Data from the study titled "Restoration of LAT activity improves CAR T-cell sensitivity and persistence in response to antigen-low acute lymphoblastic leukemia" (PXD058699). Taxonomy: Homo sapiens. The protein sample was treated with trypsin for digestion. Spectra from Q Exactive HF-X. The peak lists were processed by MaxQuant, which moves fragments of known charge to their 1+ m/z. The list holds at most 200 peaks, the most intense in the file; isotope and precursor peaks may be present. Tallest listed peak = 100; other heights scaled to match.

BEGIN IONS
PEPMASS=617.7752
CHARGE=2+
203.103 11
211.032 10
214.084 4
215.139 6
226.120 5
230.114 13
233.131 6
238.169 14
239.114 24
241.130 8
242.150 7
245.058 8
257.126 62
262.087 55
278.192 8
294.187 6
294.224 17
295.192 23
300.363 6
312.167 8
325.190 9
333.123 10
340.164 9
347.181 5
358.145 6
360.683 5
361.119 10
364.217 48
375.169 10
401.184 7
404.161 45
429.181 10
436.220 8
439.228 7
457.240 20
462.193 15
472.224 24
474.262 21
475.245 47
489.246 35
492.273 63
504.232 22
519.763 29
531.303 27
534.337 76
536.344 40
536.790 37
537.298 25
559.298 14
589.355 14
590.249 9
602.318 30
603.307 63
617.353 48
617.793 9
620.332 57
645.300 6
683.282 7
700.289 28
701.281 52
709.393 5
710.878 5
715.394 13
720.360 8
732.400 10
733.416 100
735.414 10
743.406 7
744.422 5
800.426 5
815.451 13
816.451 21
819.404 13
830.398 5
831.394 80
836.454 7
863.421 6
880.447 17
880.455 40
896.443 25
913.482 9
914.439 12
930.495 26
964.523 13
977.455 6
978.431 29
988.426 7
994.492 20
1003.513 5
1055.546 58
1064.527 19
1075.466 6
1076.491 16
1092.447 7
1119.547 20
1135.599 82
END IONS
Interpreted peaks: 238.169 y(2); 295.192 y(3); 462.193 y(4); 590.249 y(5); 831.394 y(7); 978.431 y(8); 257.126 b(3); 404.161 b(4); 645.300 b(6); 364.217 y(4)-H3PO4; 492.273 y(5)-H3PO4; 620.332 y(6)-H3PO4; 700.289 y(6)-H2O; 701.281 y(6)-NH3; 733.416 y(7)-H3PO4; 880.447 y(8)-H3PO4; 994.492 y(9)-H3PO4; 239.114 b(3)-H2O; 340.164 b(4)-CH4SO; 333.123 ANM(+15.99) internal; 375.169 NM(+15.99)L internal
First choice: AANM(+15.99)LQQS(+79.97)GSK(+4.03)
ID confidence: 0.95
Calculated mass: 1233.5363 Da
Share of listed intensity explained: 35%
Cleavages seen: 6 of 10
Species: Homo sapiens
Precursor neutral mass: 1233.536 Da
Order taken from the database: A1-N3, L5-Q6, S10-K11